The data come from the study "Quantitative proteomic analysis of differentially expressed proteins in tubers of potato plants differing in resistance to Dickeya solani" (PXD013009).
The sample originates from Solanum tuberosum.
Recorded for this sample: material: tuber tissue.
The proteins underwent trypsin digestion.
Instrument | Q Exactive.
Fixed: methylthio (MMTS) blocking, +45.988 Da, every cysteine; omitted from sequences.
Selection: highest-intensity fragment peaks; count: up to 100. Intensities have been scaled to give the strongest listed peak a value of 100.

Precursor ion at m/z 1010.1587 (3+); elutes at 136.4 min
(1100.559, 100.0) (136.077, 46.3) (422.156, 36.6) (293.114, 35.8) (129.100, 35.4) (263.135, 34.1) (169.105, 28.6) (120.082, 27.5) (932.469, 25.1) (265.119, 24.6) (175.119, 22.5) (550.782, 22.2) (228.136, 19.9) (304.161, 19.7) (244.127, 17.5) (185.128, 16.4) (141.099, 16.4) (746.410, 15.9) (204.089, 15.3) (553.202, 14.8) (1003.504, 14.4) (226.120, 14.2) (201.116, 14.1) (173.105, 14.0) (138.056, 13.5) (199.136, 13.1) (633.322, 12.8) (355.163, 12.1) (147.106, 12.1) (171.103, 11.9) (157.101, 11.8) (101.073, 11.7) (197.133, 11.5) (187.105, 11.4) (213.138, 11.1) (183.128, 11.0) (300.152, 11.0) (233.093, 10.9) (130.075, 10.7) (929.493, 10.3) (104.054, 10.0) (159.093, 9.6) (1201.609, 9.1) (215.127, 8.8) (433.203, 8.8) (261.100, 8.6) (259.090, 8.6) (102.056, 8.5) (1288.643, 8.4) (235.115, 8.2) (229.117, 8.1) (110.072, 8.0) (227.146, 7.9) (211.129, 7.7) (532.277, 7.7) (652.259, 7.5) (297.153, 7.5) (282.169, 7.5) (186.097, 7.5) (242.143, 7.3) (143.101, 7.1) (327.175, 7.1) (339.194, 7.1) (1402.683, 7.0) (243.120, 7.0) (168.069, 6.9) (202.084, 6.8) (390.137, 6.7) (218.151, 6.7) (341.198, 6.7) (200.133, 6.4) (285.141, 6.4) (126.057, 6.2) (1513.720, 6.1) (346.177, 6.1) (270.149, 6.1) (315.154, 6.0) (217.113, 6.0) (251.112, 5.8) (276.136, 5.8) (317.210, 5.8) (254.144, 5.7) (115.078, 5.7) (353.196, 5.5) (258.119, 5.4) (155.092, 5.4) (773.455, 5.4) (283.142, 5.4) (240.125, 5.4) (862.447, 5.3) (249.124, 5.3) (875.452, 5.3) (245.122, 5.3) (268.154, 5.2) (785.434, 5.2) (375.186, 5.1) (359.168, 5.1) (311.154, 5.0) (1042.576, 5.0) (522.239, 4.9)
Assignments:
1100.56,y10
136.08,immonium Y
422.16,b3
293.11,b2
120.08,immonium F
932.47,y8
265.12,a2
175.12,y1
550.78,y10 2+
228.14,internal VQ
304.16,y2
746.41,y6
553.20,b4
1003.50,y9
226.12,internal PAG
633.32,y5
355.16,internal PAGE
104.05,immonium M
1201.61,y11
433.20,y3
102.06,immonium E
1288.64,y12
229.12,internal VE
532.28,y4
652.26,b5
1402.68,y13
202.08,internal NS
1513.72,b12
276.14,internal QF
875.45,y7
522.24,internal FMDK
Top hit: YEEMVQFMDKLVLNSTPAGELTVEER
Conf.: near certain, 99%
Chemical formula: C132H210N32O45S2 | Calculated monoisotopic mass: 3027.4569 Da | Measured neutral mass: 3027.454 Da | Order taken from the database: Y1-E2, Q6-V12